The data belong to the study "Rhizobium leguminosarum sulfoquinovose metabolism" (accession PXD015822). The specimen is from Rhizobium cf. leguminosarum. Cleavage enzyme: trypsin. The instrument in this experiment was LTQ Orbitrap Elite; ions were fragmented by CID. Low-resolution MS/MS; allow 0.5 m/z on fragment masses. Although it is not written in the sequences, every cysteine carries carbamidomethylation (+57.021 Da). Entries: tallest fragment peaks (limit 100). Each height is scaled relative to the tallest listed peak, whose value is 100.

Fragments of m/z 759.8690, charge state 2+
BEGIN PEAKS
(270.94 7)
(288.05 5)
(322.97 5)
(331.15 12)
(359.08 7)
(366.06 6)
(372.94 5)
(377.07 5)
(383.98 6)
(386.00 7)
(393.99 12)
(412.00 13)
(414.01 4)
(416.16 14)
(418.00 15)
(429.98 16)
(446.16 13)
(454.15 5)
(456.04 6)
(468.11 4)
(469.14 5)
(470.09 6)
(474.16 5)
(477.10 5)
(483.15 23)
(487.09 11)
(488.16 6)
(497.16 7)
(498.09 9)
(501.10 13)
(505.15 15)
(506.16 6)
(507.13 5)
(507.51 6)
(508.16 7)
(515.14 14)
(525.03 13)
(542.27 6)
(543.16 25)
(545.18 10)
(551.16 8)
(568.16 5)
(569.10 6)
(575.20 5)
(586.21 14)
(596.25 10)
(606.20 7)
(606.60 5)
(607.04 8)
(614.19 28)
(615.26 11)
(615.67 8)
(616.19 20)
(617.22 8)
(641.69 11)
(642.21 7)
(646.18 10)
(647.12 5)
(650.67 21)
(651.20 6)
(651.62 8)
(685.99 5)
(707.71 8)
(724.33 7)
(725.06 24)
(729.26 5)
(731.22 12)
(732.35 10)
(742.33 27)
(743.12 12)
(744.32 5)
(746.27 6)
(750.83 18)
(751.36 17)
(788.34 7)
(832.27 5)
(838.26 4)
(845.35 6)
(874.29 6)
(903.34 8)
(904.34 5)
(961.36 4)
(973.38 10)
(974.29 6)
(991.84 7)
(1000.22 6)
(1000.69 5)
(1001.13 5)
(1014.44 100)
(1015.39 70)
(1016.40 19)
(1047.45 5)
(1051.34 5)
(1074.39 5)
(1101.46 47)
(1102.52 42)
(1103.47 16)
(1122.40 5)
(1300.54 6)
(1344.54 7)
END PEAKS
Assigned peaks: 288.05 -> y(2) +LR; 416.16 -> y(3) +Q; 545.18 -> y(4) +E; 616.19 -> y(5) +A; 731.22 -> y(6) +D; 366.06 -> y(6)++; 1014.44 -> y(8) +PW; 1101.46 -> y(9) +S; 551.16 -> y(9)++; 615.67 -> y(10)++ +Q; 1300.54 -> y(11) +A; 650.67 -> y(11)++; 418.00 -> b(4); 505.15 -> b(5) +S; 788.34 -> b(7) +PW; 903.34 -> b(8) +D; 1344.54 -> b(12); 487.09 -> b(5)-H2O; 477.10 -> a(5); 750.83 -> prec-H2O++; 506.16 -> b(5) 13C; 617.22 -> y(5) 13C; 904.34 -> b(8) 13C; 1015.39 -> y(8) 13C
Proposed sequence: FAAQSPWDAEQLR - 99%
Formula: C68H99N19O21 | Error: -1.9 ppm | Matched intensity: 38% | Bonds covered: 10 of 12 | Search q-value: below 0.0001 | Observed mass: 1517.723 Da | Order not shown by the fragments: F1-A2, P6-W7